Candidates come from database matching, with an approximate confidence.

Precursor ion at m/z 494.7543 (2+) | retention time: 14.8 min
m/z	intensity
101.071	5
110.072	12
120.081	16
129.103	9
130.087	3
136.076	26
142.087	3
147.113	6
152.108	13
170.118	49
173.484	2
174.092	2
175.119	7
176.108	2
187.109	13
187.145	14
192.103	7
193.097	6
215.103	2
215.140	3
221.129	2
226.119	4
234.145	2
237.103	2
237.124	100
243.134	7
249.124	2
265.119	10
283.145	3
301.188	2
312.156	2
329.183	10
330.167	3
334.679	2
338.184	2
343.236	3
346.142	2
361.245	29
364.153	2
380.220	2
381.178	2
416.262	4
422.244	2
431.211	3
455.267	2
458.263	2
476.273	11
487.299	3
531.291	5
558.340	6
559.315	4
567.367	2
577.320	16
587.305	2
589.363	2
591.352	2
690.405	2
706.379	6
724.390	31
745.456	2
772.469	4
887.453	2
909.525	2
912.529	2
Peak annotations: 147.11: y1 | 361.25: y2 | 476.27: y3 | 577.32: y4 | 724.39: y5 | 887.45: y6 | 265.12: b2 | 129.10: y1-H2O | 130.09: y1-NH3 | 343.24: y2-H2O | 458.26: y3-H2O | 559.32: y4-H2O | 706.38: y5-H2O | 237.12: a2 | 221.13: internal-FT-CO | 249.12: internal-FT | 330.17: internal-DK(+86.04) | 346.14: internal-FTD-H2O | 364.15: internal-FTD | 120.08: Imm-F | 136.08: Imm-Y
Best hit: TYFTDK(+86.04)K (confidence 0.90)
Modifications: hydroxyisobutyrylation on K6
Formula: C46H69N9O15
Error: +2.8 ppm
Bonds covered: 6 of 6
Protein: Calnexin (Canx, P35564)
Position in protein: 229-235
Protein's organism: Mus musculus
Observed mass: 987.494 Da
Order not shown by the fragments: none

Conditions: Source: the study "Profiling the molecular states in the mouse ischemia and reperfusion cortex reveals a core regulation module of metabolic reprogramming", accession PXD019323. The biological material was derived from Mus musculus. The study examines how lactate accumulating during the ischemia stage of ischemic stroke affects brain injury through protein lysine lactylation. Label-free proteome and lactylproteome profiling compared mouse ischemic cortex from sham mice, mice after 6 h ischemia, and mice after 1.5 h ischemia plus 24 h reperfusion, with three replicates per group. The proteins were cleaved with trypsin. Setup: Q Exactive Plus, HCD.